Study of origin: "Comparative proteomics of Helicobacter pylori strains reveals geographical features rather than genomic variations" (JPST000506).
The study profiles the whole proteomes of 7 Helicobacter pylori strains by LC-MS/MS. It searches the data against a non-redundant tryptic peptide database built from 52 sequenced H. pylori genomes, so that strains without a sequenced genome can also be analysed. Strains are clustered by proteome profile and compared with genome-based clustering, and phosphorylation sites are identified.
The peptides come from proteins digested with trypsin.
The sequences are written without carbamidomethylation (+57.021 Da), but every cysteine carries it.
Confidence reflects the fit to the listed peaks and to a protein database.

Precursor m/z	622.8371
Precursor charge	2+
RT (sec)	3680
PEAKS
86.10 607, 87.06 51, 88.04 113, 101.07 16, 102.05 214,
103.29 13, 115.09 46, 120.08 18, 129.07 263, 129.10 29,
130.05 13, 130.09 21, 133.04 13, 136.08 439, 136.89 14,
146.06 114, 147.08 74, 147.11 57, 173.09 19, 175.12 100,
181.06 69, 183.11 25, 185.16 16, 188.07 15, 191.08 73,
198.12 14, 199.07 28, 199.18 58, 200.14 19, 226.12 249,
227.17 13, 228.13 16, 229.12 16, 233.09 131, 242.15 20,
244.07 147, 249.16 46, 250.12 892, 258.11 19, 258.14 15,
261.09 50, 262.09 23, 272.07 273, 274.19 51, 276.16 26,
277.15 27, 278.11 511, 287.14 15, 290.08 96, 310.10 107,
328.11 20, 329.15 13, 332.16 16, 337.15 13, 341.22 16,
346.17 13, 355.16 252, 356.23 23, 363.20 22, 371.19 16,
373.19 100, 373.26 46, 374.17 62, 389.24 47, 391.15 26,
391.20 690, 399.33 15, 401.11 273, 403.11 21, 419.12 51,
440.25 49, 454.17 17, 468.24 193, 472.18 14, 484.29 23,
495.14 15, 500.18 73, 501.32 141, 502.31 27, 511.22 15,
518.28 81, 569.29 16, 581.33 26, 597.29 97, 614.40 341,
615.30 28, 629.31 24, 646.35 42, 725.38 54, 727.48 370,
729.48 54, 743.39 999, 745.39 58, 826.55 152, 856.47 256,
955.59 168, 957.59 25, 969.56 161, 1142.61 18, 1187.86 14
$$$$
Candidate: ECEVILQVVR [99%]
Modifications: only the fixed ones
Molecular formula: C53H93N15O17S
Theoretical neutral mass: 1243.6595 Da
Intensity explained: 29%
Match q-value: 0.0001
Neutral mass: 1243.660 Da
Residues the ladder does not order: E1-C2
Ion assignments: 175.12 [y1] | 274.19 [y2] | 373.26 [y3] | 501.32 [y4] | 614.40 [y5] | 727.48 [y6] | 826.55 [y7] | 955.59 [y8] | 290.08 [b2] | 419.12 [b3] | 356.23 [y3-NH3] | 484.29 [y4-NH3] | 272.07 [b2-H2O] | 401.11 [b3-H2O] | 500.18 [b4-H2O] | 102.05 [a1] | 262.09 [a2] | 341.22 [int(LQV)] | 86.10 [immonium L/I] | 101.07 [immonium Q] | 133.04 [immonium C(cam)]